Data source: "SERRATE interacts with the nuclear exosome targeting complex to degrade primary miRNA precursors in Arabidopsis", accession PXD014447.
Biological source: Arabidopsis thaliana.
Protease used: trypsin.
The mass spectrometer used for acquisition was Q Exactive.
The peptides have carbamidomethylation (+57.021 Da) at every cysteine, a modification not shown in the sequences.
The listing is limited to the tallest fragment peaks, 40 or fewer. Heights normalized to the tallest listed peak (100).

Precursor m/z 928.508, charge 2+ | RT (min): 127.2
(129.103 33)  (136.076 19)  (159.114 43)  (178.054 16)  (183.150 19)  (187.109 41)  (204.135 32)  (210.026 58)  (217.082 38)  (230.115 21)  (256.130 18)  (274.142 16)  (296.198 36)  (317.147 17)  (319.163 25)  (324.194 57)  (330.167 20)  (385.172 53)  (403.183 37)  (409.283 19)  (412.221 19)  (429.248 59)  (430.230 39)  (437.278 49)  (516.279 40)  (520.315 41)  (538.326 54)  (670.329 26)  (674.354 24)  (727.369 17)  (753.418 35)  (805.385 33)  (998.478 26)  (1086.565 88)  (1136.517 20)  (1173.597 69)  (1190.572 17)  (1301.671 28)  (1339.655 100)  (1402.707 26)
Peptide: QIVLTQSPAIMSASPGQK (90%)
Mods: none
Chemical formula: C80H138N22O26S
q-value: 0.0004
Fragment annotation: y1-18 = 129.103 | internal TQ = 230.115 | internal SPA = 256.130 | internal TQS = 317.147 | b3-17 = 324.194 | y4-17 = 412.221 | y4 = 429.248 | internal LTQS = 430.230 | b4-17 = 437.278 | y5 = 516.279 | b5-17 = 538.326 | y7 = 674.354 | b7-17 = 753.418 | y8 = 805.385 | y11 = 1086.565 | y12 = 1173.597 | y14 = 1402.707